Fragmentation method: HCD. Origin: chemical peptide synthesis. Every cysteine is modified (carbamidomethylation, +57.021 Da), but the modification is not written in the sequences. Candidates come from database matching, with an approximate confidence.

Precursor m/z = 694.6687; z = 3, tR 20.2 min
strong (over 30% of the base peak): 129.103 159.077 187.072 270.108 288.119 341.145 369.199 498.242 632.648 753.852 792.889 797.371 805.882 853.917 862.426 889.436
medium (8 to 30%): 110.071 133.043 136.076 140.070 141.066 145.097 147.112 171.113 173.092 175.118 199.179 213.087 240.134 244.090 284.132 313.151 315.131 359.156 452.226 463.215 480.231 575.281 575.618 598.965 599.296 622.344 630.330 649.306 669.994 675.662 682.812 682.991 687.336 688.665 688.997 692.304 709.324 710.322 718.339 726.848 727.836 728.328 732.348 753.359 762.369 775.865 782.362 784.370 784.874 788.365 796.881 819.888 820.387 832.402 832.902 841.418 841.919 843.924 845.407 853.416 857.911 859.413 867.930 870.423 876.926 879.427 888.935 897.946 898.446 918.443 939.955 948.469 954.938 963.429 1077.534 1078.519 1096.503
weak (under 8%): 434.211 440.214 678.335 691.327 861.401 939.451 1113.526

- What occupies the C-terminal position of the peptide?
  Arginine, R.

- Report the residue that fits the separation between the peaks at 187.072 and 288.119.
  Observed 101.047, residue mass 101.048, matched to threonine (T).

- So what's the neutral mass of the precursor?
  A neutral mass of 2080.984 Da follows from (m/z − 1.00728) × 3.

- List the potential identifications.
  * GETALSAACGAARRPDEHGR (confidence 0.99)

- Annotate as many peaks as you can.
  110.07 immonium H | 133.04 immonium C(cam) | 145.10 internal TA-CO | 159.08 a2 | 173.09 internal TA | 175.12 y1 | 187.07 b2 | 213.09 internal PD | 270.11 b3-H2O | 288.12 b3 | 341.15 b4-H2O | 359.16 b4 | 369.20 y3 | 480.23 y4-H2O | 498.24 y4 | 598.97 y17^3 | 599.30 y17^3 13C | 632.65 y18^3 | 675.66 y19^3 | 678.34 b14-NH3^2 | 682.81 y12-NH3^2 | 688.67 p-H2O^3 | 689.00 p-NH3^3 | 691.33 y12^2 | 692.30 y6-H2O | 710.32 y6 | 718.34 y13-NH3^2 | 726.85 y13^2 | 753.36 y14-H2O^2 | 753.85 y14-NH3^2 | 762.37 y14^2 | 784.37 b16-NH3^2 | 784.87 b16-NH3^2 13C | 792.89 b16^2 | 796.88 y15-H2O^2 | 797.37 y15-NH3^2 | 805.88 y15^2 | 853.42 y16-H2O^2 | 853.92 y16-NH3^2 | 862.43 y16^2 | 888.94 y17-H2O^2 | 889.44 y17-NH3^2 | 897.95 y17^2 | 898.45 y17^2 13C | 939.45 y18-H2O^2 | 939.96 y18-NH3^2 | 948.47 y18^2